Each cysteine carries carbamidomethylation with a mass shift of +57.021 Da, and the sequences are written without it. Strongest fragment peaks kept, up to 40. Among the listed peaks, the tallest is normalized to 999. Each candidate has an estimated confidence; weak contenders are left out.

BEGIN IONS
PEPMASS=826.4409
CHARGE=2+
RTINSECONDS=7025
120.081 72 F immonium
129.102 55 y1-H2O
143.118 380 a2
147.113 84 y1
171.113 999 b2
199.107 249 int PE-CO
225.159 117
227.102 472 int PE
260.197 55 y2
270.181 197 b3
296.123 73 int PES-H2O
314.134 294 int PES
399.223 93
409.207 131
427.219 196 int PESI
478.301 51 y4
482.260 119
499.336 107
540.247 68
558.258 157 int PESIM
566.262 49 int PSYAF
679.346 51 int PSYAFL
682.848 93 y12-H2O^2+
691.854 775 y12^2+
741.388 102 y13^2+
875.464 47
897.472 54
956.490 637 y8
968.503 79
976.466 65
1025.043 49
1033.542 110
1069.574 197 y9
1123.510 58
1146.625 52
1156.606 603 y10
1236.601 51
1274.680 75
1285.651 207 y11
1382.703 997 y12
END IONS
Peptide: AVVPESIMPSYAFLK
ID confidence: 99%
Modified residues: none | Elemental formula: C78H122N16O21S | Calculated mass: 1650.8691 Da | Share of listed intensity explained: 85% | Backbone bonds with an ion: 9 of 14 | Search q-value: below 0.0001 | Order taken from the database: A1-V2, M8-Y11, A12-F13
Looks chimeric with: VAAGMIDAYAGALGALGGYAADPVKR [z=3] - 499.336 is y4, 1033.542 is y10, 1146.625 is y11, 1274.680 is y13

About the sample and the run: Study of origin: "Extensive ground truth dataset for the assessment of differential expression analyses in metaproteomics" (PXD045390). Proteolysis: trypsin. Spectra were acquired by HCD fragmentation; the instrument was Orbitrap Exploris 480.